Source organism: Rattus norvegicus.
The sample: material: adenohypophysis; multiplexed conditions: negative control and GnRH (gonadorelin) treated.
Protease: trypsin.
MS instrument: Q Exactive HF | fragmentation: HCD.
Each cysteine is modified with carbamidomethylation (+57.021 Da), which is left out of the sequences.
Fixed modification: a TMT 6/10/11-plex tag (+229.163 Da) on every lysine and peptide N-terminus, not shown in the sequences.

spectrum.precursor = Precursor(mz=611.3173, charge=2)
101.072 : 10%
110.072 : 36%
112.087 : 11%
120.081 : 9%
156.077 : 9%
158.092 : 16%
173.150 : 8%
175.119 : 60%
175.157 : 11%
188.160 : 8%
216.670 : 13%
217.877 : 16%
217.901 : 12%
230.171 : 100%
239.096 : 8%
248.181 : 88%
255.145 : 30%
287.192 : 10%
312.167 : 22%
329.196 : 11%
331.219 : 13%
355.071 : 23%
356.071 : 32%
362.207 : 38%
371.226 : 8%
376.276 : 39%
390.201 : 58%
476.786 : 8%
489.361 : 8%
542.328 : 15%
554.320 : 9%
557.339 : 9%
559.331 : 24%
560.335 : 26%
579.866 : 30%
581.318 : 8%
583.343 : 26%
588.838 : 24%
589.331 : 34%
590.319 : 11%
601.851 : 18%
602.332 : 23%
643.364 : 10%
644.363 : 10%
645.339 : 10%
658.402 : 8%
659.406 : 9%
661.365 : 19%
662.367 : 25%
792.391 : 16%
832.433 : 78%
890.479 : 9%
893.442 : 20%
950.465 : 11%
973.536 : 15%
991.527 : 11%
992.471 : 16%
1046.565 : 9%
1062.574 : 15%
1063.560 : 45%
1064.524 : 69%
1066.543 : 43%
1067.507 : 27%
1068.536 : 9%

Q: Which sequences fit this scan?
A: CPTGFTGPR
How sure: firm, 99%
Lower-ranked matches: -

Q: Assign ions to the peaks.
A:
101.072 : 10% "unassigned"
110.072 : 36% "unassigned"
112.087 : 11% "imm R-NH3"
120.081 : 9% "imm F"
156.077 : 9% "unassigned"
158.092 : 16% "y1-NH3"
173.150 : 8% "unassigned"
175.119 : 60% "y1"
175.157 : 11% "unassigned"
188.160 : 8% "unassigned"
216.670 : 13% "unassigned"
217.877 : 16% "unassigned"
217.901 : 12% "unassigned"
230.171 : 100% "intact tag"
239.096 : 8% "unassigned"
248.181 : 88% "unassigned"
255.145 : 30% "y2-NH3"
287.192 : 10% "unassigned"
312.167 : 22% "y3-NH3"
329.196 : 11% "y3"
331.219 : 13% "unassigned"
355.071 : 23% "unassigned"
356.071 : 32% "unassigned"
362.207 : 38% "a1"
371.226 : 8% "unassigned"
376.276 : 39% "unassigned"
390.201 : 58% "b1"
476.786 : 8% "unassigned"
489.361 : 8% "unassigned"
542.328 : 15% "unassigned"
554.320 : 9% "unassigned"
557.339 : 9% "unassigned"
559.331 : 24% "unassigned"
560.335 : 26% "unassigned"
579.866 : 30% "unassigned"
581.318 : 8% "unassigned"
583.343 : 26% "unassigned"
588.838 : 24% "unassigned"
589.331 : 34% "unassigned"
590.319 : 11% "unassigned"
601.851 : 18% "unassigned"
602.332 : 23% "unassigned"
643.364 : 10% "unassigned"
644.363 : 10% "unassigned"
645.339 : 10% "unassigned"
658.402 : 8% "unassigned"
659.406 : 9% "unassigned"
661.365 : 19% "unassigned"
662.367 : 25% "unassigned"
792.391 : 16% "b5"
832.433 : 78% "y8"
890.479 : 9% "unassigned"
893.442 : 20% "b6"
950.465 : 11% "b7"
973.536 : 15% "unassigned"
991.527 : 11% "unassigned"
992.471 : 16% "unassigned"
1046.565 : 9% "unassigned"
1062.574 : 15% "unassigned"
1063.560 : 45% "unassigned"
1064.524 : 69% "unassigned"
1066.543 : 43% "unassigned"
1067.507 : 27% "unassigned"
1068.536 : 9% "unassigned"

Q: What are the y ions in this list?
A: y1, y3 and y8.

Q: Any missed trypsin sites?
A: None present.

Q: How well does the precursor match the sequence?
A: With a calculated m/z of 611.3160, the error comes to +2.1 ppm.

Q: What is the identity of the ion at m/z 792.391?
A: The signal at m/z 792.391 corresponds to b5, namely the first 5 residues (CPTGF), charge 1+.